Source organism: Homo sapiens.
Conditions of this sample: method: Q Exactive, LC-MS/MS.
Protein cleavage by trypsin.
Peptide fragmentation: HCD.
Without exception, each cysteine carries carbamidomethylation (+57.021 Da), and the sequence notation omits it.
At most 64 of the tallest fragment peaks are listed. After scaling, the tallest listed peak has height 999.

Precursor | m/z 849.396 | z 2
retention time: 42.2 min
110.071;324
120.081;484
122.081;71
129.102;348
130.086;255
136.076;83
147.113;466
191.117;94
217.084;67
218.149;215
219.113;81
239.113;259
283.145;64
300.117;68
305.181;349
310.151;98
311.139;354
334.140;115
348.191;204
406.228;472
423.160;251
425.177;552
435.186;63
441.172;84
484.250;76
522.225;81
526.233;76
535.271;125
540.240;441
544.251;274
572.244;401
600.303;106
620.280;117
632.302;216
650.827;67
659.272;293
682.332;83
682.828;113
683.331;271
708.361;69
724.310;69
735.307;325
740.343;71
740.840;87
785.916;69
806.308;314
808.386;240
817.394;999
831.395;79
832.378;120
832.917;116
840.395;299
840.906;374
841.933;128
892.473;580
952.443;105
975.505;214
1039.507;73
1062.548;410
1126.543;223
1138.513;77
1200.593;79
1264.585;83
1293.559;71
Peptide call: FADTHSM(+15.99)PLFETSAK
Reliability: 0.99
Formula: C75H112N18O25S
Bond coverage: 12 of 14
Source protein: Ras-related protein Rab-33B (RAB33B, Q9H082)
Protein positions: 166-180
Observed mass: 1696.777 Da
Identified fragments: 110.071 = imm H, 120.081 = imm F, 129.102 = y1-18, 130.086 = y1-17, 147.113 = y1, 191.117 = a2, 218.149 = y2, 219.113 = b2, 239.113 = int TH, 305.181 = y3, 334.140 = b3, 406.228 = y4, 425.177 = int ADTH, 435.186 = b4, 441.172 = int DTHS, 535.271 = y5, 544.251 = a5, 572.244 = b5, 600.303 = y11-64^2+, 632.302 = y11^2+, 650.827 = y12-64^2+, 659.272 = b6, 682.332 = y6, 682.828 = y12^2+, 740.343 = y13^2+, 740.840 = y13^2+ isotope, 806.308 = b7, 817.394 = p-64^2+, 840.395 = p-18^2+, 892.473 = y8, 1039.507 = y9, 1062.548 = y10-64, 1126.543 = y10